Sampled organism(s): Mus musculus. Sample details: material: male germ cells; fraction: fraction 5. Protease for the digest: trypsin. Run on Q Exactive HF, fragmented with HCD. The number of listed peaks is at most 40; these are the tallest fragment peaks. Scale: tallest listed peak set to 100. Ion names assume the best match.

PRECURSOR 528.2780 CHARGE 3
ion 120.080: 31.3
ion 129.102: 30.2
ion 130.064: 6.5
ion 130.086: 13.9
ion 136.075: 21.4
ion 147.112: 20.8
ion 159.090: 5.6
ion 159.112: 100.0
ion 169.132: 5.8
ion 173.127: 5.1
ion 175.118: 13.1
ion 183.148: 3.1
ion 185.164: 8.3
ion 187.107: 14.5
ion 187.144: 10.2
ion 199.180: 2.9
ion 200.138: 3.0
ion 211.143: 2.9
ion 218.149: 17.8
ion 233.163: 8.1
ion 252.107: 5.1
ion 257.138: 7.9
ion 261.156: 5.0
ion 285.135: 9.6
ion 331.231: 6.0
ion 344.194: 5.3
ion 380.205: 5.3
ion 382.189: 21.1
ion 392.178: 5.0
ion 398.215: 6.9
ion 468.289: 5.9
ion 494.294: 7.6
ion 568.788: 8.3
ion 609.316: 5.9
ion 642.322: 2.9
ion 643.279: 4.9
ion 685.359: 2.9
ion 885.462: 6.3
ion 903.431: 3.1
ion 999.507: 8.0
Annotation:
y(1) +K	147.112
y(2) +A	218.149
y(3) +L	331.231
y(4) +Y	494.294
y(5) +D	609.316
y(7) +YL	885.462
y(8) +N	999.507
y(9)++ +H	568.788
y(10)++ +F	642.322
b(2) +SV	187.107
y(1)-H2O	129.102
y(1)-NH3	130.086
y(2)-H2O	200.138
a(2)	159.112
int LF-CO	233.163
int HN	252.107
int FH-CO	257.138
int LF	261.156
int FH	285.135
int YLD	392.178
int LFH	398.215
imm F	120.080
imm Y	136.075
Best hit: SVLFHNYLDYLAK 99%
Elemental formula: C76H111N17O20 | Monoisotopic mass: 1581.8191 Da | Mass error: -4.4 ppm | Cleavages seen: 10 of 12 | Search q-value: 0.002 | Precursor neutral mass: 1581.812 Da